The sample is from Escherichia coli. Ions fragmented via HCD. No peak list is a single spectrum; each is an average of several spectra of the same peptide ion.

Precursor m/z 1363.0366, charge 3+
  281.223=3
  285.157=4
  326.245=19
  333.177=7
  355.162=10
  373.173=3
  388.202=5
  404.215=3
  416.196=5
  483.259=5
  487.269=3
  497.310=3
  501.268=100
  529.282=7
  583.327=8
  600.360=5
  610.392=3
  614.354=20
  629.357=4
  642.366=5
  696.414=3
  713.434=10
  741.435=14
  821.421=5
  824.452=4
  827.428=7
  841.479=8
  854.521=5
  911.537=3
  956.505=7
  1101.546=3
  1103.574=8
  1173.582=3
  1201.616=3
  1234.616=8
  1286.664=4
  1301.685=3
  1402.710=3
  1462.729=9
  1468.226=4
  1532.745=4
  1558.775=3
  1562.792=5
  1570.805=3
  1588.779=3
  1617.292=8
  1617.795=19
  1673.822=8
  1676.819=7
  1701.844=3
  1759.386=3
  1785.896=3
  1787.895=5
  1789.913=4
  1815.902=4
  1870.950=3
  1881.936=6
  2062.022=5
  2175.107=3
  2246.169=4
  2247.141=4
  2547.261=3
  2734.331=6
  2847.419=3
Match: LLVMGGGIIGLEMGTVYHALGSQIDVVEMFDQVIPAADK
Probability: 99%
Lower-ranked matches: none found
Modified residues: none; Monoisotopic mass: 4086.0880 Da; Intensity explained: 66%; Bonds covered: 18 of 38; Taxon: Escherichia coli
Fragment assignments: [(285.157, "internal GGGI"), (326.245, "b3+"), (333.177, "y3+"), (355.162, "internal PAAD"), (404.215, "y4+"), (483.259, "y5-H2O+"), (501.268, "y5+"), (614.354, "y6+"), (713.434, "a8+"), (741.435, "b8+"), (824.452, "y8-NH3+"), (841.479, "y8+"), (854.521, "b9+"), (911.537, "b10+"), (956.505, "y9+"), (1103.574, "y10+"), (1234.616, "y11+"), (1462.729, "y13+"), (1588.779, "y29++"), (1617.292, "y30++"), (1617.795, "y30++ 13C"), (1676.819, "y15+"), (1789.913, "y16+"), (1815.902, "y35++"), (2062.022, "y19+"), (2175.107, "y20+")]